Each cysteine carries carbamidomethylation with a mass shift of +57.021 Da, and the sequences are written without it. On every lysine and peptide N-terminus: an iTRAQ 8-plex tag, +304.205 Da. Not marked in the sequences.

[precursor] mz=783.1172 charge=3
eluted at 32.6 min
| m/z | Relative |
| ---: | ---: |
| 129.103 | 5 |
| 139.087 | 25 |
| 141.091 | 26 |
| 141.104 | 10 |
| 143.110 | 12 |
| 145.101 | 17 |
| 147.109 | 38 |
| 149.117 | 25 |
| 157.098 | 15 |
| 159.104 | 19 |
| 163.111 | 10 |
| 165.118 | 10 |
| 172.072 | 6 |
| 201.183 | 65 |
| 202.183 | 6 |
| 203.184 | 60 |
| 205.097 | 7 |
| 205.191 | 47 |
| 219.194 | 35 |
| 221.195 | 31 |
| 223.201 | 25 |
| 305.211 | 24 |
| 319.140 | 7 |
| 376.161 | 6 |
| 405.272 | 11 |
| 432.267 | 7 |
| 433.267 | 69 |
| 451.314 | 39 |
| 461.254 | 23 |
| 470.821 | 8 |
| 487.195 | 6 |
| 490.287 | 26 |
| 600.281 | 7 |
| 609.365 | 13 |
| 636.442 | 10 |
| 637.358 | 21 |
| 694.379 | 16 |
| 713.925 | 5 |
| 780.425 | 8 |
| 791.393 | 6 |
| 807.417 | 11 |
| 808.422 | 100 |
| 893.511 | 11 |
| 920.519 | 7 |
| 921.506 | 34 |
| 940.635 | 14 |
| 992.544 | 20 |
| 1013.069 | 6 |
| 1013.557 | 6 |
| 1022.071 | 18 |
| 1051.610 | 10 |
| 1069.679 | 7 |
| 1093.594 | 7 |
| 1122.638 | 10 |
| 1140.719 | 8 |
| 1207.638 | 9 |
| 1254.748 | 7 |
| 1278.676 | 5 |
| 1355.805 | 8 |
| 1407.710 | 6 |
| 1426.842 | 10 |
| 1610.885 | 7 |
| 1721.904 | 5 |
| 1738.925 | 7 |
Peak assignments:
  451.314 y1+ +K
  940.635 y3+ +GK
  470.821 y3++
  1069.679 y4+ +E
  1140.719 y5+ +A
  1254.748 y6+ +N
  1355.805 y7+ +T
  1426.842 y8+ +A
  713.925 y8++
  433.267 b1+ +Q
  490.287 b2+ +G
  637.358 b3+ +F
  694.379 b4+ +G
  808.422 b5+ +N
  921.506 b6+ +I
  992.544 b7+ +A
  1093.594 b8+ +T
  1207.638 b9+ +N
  1278.676 b10+ +A
  1407.710 b11+ +E
  920.519 y12-H2O++
  791.393 b5-NH3+
  405.272 a1+
  609.365 a3+
  780.425 a5+
  893.511 a6+
  172.072 GN internal
  205.097 GF internal
  319.140 FGN internal
  376.161 GFGN internal
  305.211 cleaved tag
Peptide call: QGFGNIATNAEGKK
Estimated probability: 99%
Modifications: only the fixed ones
Monoisotopic mass: 2346.3424 Da
Mass error: -5.4 ppm
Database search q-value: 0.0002
Protein match: Fibrinogen beta chain (FGB, A0A452ENA3)
Residues: 304-317
Precursor neutral mass: 2346.330 Da

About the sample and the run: The analysed material came from Capra hircus. Experimental condition: strain: Anhui white goat; material: ovary; itraq mix: prepubertal and pubertal ovaries. Proteolysis: trypsin. MS instrument: Q Exactive HF.